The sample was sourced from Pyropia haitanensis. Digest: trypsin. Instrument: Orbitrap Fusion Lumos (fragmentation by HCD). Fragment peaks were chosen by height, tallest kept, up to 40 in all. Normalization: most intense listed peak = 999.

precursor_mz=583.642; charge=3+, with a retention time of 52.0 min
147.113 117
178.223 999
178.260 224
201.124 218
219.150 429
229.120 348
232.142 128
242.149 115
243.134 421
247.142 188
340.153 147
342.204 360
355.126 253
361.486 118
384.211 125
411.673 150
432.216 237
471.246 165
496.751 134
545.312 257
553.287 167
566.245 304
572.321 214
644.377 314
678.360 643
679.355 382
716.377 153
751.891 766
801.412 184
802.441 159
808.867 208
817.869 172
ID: FVFPDGHAVIVLAEGR with a sodium ion in place of a proton (+21.982 Da) (unlocalised) [90%]
Measured neutral mass: 1747.904 Da
Peak assignments: y(14)++ 751.891, y(13)++ 678.360, a(2) 219.150, y(6) 644.377, y(5) 545.312, y(4) 432.216, b(2) 247.142, y(15)++ 801.412, b(7)++ 411.673, y(2) 232.142